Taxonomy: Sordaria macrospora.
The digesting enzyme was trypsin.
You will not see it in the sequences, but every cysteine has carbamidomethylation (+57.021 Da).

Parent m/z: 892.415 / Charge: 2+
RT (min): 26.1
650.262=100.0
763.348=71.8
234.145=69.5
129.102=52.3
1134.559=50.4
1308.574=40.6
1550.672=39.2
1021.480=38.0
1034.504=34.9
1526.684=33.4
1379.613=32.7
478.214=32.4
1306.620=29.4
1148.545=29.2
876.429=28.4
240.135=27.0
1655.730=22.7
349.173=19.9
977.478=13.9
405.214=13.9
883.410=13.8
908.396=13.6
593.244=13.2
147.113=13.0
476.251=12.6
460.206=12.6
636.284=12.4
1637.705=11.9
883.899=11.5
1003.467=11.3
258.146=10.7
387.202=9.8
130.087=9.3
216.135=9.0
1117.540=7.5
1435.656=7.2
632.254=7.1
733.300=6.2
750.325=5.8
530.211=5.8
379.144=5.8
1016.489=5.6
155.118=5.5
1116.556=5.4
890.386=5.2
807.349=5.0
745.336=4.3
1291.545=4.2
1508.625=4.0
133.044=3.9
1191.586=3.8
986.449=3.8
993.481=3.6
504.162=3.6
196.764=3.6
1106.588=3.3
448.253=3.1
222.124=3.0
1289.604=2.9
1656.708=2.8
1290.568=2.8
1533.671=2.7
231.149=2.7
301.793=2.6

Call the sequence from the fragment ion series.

The precursor ion (m/z 892.415, charge 2+) has a neutral mass of 1782.815 Da.

In the y series, reading runs from the C-terminus and begins at water plus a proton (19.018):
y1 147.113: +128.095 = K
y2 234.145: +87.032 = S
y3 349.173: +115.028 = D
y4 478.214: +129.041 = E
y5 593.244: +115.030 = D
y6 650.262: +57.018 = G
y7 763.348: +113.086 = L/I
y8 876.429: +113.081 = L/I
y9 977.478: +101.049 = T
y10 1034.504: +57.026 = G
y11 1148.545: +114.041 = N
y12 1308.574: +160.029 = C(+57.02)
y13 1379.613: +71.039 = A
y14 1526.684: +147.071 = F
y15 1655.730: +129.046 = E
MH+ minus the last y ion: 128.09 = K

We read the b series from the N-terminus, starting from a proton (1.007):
b2 258.146: +257.139 = possibly E + K, or R + T
b3 405.214: +147.068 = F
b4 476.251: +71.037 = A
b5 636.284: +160.033 = C(+57.02)
b6 750.325: +114.041 = N
b7 807.349: +57.024 = G
b8 908.396: +101.047 = T
b9 1021.480: +113.084 = L/I
b10 1134.559: +113.079 = L/I
b11 1191.586: +57.027 = G
b12 1306.620: +115.034 = D
b13 1435.656: +129.036 = E
b14 1550.672: +115.016 = D
b15 1637.705: +87.033 = S
Difference between MH+ less water and the last b ion: 128.11 = K

The match is KEFACNGTIIGDEDSK (calculated mass 1782.809 Da). The mass differences alone cannot distinguish L from I.

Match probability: 0.99
Annotation:
* 650.262 = y6
* 763.348 = y7
* 234.145 = y2
* 129.102 = y1-H2O
* 1134.559 = b10
* 1308.574 = y12
* 1550.672 = b14
* 1021.480 = b9
* 1034.504 = y10
* 1526.684 = y14
* 1379.613 = y13
* 478.214 = y4
* 1306.620 = b12
* 1148.545 = y11
* 876.429 = y8
* 240.135 = b2-H2O
* 1655.730 = y15
* 349.173 = y3
* 977.478 = y9
* 405.214 = b3
* 883.410 = p-H2O(2+)
* 908.396 = b8
* 593.244 = y5
* 147.113 = y1
* 476.251 = b4
* 460.206 = y4-H2O
* 636.284 = b5
* 1637.705 = b15
* 883.899 = p-NH3(2+)
* 1003.467 = b9-H2O
* 258.146 = b2
* 387.202 = b3-H2O
* 130.087 = y1-NH3
* 216.135 = y2-H2O
* 1117.540 = b10-NH3
* 1435.656 = b13
* 632.254 = y6-H2O
* 733.300 = b6-NH3
* 750.325 = b6
* 379.144 = int FAC
* 1016.489 = y10-H2O
* 1116.556 = b10-H2O
* 890.386 = b8-H2O
* 807.349 = b7
* 745.336 = y7-H2O
* 1291.545 = y12-NH3
* 133.044 = C(cam) immonium
* 1191.586 = b11
* 993.481 = a9
* 448.253 = a4
* 1290.568 = y12-H2O
* 1533.671 = b14-NH3